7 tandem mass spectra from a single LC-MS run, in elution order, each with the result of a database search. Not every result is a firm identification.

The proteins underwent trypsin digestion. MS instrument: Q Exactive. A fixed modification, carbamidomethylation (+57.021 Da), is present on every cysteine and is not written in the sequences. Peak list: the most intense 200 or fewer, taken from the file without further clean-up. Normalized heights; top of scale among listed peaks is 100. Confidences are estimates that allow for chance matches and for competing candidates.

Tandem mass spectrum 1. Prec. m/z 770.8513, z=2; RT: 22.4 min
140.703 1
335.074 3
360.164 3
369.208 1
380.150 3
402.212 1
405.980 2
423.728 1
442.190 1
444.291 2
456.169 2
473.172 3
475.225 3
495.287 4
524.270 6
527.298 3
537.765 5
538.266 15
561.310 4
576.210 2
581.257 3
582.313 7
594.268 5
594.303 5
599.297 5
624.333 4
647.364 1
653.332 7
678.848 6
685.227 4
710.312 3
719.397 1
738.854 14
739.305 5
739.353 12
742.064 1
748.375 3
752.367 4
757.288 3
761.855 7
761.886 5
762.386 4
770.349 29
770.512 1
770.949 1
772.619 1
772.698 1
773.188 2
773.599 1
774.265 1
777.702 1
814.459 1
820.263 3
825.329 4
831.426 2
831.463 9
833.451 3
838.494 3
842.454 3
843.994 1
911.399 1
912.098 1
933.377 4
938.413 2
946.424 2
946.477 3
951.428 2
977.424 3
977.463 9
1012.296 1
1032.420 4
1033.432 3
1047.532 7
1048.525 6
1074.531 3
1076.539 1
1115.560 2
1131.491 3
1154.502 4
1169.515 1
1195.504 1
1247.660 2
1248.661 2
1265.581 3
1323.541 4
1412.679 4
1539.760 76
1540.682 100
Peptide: (ac)-M(ox)DDREDLVYQAK, possible, 50%; or something else, possible, 50%
Identified fragments: y9^2+ 561.310 | b4 576.210 | prec-CH4SO^2+ 738.854 | prec-CH4SO^2+ iso1 739.353 | prec-H2O^2+ 761.855 | b6 820.263 | b7 933.377 | b8 1032.420 | b8 iso1 1033.432 | b9 1195.504 | b10 1323.541

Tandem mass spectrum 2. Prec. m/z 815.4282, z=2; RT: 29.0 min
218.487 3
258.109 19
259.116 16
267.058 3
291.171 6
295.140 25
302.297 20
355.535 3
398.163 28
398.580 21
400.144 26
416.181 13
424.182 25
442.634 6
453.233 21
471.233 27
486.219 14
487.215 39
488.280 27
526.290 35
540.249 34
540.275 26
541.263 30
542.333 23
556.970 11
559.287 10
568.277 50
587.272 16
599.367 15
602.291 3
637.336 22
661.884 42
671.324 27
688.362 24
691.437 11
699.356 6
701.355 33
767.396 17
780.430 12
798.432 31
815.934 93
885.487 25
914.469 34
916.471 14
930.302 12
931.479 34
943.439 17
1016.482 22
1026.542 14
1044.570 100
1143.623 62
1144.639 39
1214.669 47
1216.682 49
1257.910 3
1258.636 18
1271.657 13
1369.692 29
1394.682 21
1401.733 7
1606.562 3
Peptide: TGAEGAVLDEAKNINK, probable, 90%
Identified fragments: int. GAE 258.109 | b5-H2O 398.163 | b5 416.181 | b6 487.215 | y4 488.280 | b7-H2O 568.277 | b8 699.356 | y7-H2O 798.432 | y8-NH3 914.469 | y8 931.479 | b10 943.439 | y9-H2O 1026.542 | y9 1044.570 | y10 1143.623 | y11 1214.669 | b14 1369.692

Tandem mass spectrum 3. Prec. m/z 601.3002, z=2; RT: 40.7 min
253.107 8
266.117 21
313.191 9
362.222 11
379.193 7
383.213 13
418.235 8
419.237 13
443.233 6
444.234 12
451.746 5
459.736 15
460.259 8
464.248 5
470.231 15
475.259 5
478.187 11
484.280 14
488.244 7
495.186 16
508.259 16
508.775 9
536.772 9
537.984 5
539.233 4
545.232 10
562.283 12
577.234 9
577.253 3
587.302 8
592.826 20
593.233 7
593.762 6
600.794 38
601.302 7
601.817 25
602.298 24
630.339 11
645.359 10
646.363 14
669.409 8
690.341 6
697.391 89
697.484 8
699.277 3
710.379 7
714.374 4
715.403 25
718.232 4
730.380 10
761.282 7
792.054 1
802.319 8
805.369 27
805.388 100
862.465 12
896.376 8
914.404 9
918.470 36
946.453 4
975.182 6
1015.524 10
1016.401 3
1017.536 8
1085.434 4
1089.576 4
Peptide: EGPLCDELIR, probable, 90%
Identified fragments: b3-H2O 266.117 | b4-H2O 379.193 | y7^2+ 459.736 | y8^2+ 508.259 | y9^2+ 536.772 | b5-H2O 539.233 | y5 645.359 | y6 805.388 | b8-H2O 896.376 | b8 914.404 | y7 918.470 | y8 1015.524

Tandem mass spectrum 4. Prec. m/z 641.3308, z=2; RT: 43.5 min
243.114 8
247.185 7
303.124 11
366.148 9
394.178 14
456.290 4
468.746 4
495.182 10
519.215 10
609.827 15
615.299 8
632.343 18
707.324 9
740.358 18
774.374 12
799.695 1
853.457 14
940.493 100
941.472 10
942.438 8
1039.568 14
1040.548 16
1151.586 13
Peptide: GGGLGSPGEGGALPR, possible, 60%; or something else, possible, 40%
Identified fragments: y4 456.290 | y9 853.457 | y10 940.493

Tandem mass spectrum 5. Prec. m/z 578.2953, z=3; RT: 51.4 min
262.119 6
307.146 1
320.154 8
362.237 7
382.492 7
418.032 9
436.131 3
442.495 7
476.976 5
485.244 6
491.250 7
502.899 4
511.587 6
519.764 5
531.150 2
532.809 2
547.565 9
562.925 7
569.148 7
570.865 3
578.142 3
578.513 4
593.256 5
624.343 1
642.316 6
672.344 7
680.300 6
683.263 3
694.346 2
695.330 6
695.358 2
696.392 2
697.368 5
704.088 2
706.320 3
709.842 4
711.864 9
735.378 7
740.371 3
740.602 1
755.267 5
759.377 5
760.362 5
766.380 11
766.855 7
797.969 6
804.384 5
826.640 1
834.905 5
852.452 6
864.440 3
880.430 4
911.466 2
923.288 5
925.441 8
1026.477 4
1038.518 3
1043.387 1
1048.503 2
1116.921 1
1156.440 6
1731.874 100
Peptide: TNQGIPELNASSVGM(ox)AK, probable, 90%
Identified fragments: y7 695.330 | y14^2+ 695.358 | b7 740.371 | y15^2+ 759.377 | y8 766.380 | y9 880.430 | b10 1038.518

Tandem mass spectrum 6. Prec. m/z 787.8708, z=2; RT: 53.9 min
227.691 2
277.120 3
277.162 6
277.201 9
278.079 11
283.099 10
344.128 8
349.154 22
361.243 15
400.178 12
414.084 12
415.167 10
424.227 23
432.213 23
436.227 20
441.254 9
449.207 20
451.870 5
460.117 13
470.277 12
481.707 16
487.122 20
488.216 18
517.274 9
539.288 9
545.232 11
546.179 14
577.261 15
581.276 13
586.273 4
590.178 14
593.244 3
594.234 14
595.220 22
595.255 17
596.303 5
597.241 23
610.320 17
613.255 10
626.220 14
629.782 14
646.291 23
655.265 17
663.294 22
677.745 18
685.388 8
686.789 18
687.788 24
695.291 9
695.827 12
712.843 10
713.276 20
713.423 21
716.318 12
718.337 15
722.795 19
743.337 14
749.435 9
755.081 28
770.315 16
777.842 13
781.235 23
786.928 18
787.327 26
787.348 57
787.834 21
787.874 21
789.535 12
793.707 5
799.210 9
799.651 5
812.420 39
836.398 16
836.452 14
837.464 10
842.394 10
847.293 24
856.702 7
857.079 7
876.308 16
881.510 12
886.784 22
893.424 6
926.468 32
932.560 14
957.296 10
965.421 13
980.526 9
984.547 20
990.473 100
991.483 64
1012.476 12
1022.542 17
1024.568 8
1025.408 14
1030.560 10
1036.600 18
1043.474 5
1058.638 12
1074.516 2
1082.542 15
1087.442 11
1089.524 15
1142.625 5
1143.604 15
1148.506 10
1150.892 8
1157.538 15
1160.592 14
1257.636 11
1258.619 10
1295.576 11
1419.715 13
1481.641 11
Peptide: AMDPAVPNMMIDAAK, likely, 70%; or something else, unlikely, 30%
Identified fragments: b4 415.167 | y14-H2O^2+ 743.337 | prec^2+ 787.874 | y8 893.424 | y9 990.473 | y9 iso1 991.483 | y10 1089.524 | y11 1160.592 | y12 1257.636

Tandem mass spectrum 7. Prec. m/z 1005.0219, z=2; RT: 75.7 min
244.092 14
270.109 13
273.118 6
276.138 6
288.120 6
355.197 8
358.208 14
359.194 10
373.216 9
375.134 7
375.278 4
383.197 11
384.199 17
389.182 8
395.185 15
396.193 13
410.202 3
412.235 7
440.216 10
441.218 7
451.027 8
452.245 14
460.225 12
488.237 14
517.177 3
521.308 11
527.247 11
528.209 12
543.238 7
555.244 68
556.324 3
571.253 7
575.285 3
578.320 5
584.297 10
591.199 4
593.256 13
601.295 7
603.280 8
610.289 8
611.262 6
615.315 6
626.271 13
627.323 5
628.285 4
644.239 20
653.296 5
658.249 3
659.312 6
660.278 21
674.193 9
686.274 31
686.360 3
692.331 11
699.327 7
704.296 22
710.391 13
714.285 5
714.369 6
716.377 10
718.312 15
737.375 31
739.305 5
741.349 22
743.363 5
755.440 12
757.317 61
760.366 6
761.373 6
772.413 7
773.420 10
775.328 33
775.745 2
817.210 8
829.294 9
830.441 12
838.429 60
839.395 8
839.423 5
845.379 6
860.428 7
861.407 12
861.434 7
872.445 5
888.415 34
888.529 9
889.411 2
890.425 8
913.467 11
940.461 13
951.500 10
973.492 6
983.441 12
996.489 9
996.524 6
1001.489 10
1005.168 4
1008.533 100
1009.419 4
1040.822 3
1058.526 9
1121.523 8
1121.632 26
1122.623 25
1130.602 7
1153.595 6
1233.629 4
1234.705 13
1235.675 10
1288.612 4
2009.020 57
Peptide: EGTIGDMAILGITESFQVK, confident, 99%
Identified fragments: b3-H2O 270.109 | b3 288.120 | int. GDMA 375.134 | b4-H2O 383.197 | b5-H2O 440.216 | y4 521.308 | b6-H2O 555.244 | b7-H2O 686.274 | b7 704.296 | y13-NH3^2+ 710.391 | y6 737.375 | b8-H2O 757.317 | b8 775.328 | y7 838.429 | b9 888.415 | b9 iso1 889.411 | y8 951.500 | prec-NH3^2+ 996.489 | b10 1001.489 | y9 1008.533 | b11 1058.526 | y10 1121.632 | b12-H2O 1153.595 | y11 1234.705 | prec 2009.020